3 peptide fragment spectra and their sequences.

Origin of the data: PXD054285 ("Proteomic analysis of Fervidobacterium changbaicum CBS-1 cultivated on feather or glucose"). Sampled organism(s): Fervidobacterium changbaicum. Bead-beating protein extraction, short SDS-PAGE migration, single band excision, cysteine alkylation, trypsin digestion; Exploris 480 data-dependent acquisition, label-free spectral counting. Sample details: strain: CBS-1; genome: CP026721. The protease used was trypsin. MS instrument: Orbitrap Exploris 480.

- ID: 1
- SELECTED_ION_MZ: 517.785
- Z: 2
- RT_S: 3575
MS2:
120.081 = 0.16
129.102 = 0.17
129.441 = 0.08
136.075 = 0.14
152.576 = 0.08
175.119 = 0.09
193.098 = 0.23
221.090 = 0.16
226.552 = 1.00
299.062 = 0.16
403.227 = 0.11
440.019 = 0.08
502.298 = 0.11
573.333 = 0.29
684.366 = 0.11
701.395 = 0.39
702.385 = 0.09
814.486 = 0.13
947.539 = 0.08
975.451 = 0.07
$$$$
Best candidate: GYIQAVLDR, 0.99
What each peak is: 175.119 [y1] | 403.227 [y3] | 502.298 [y4] | 573.333 [y5] | 701.395 [y6] | 814.486 [y7] | 221.090 [b2] | 684.366 [y6-NH3] | 193.098 [a2] | 136.075 [Y immonium]

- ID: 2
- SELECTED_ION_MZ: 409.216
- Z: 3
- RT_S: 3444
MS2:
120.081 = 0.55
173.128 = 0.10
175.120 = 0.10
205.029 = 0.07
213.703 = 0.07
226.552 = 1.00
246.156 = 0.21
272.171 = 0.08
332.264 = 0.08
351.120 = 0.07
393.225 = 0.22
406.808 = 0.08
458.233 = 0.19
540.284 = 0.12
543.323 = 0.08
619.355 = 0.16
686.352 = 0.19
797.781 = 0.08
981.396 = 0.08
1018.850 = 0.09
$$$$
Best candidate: TREALDFFAR, 0.99
What each peak is: 175.120 [y1] | 246.156 [y2] | 393.225 [y3] | 540.284 [y4] | 458.233 [b4] | 686.352 [b6] | 120.081 [F immonium]

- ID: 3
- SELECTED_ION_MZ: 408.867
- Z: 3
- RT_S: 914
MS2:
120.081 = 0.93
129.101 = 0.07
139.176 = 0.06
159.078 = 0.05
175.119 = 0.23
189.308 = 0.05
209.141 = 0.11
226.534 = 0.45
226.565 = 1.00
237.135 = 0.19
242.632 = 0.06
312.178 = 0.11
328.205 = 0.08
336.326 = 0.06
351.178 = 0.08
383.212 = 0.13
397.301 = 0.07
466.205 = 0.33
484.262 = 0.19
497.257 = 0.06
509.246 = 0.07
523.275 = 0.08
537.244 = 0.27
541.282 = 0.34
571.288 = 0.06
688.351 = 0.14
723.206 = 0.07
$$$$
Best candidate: HVNDAFGTAHR, 0.99
What each peak is: 175.119 [y1] | 312.178 [y2] | 383.212 [y3] | 484.262 [y4] | 242.632 [y4(2+)] | 541.282 [y5] | 688.351 [y6] | 237.135 [b2] | 351.178 [b3] | 466.205 [b4] | 537.244 [b5] | 523.275 [y5-H2O] | 209.141 [a2] | 509.246 [a5] | 159.078 [internal-GT] | 120.081 [F immonium]